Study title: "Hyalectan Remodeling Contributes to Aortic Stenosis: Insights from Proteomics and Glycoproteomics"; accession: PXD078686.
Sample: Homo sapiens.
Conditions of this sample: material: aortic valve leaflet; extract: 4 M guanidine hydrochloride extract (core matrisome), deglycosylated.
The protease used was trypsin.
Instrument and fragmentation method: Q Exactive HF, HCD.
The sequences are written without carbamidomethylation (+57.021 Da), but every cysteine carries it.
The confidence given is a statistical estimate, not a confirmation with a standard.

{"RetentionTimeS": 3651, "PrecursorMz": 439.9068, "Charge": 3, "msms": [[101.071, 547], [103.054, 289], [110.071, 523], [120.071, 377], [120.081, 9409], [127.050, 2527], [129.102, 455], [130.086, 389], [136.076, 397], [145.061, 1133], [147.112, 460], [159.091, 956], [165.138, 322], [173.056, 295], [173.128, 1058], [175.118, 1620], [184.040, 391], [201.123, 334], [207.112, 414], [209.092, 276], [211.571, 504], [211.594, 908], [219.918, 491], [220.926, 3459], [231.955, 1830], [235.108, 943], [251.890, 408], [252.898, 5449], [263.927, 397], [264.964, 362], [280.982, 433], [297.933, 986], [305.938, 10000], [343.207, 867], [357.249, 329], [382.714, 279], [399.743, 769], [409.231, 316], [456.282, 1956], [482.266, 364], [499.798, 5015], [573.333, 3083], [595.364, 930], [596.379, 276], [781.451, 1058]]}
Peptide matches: {"GDFSLWLRPAR": "99%"}
Elemental formula: C61H92N18O15; Calculated mass: 1316.6990 Da; Mass error: -0.3 ppm; Share of listed intensity explained: 47%; Bond coverage: 6 of 10; Protein: Lymphocyte activation gene 3 protein (LAG3, P18627); Organism: Homo sapiens
Fragment ions: 175.12 y(1), 343.21 y(3), 399.74 y(6)²⁺, 456.28 y(7)²⁺, 499.80 y(8)²⁺, 573.33 y(9)²⁺, 173.06 b(2), 595.36 y(5)-NH3, 781.45 y(6)-NH3, 145.06 a(2), 173.13 int SL-CO, 201.12 int SL, 207.11 int FS-CO, 235.11 int FS, 120.08 immonium F, 159.09 immonium W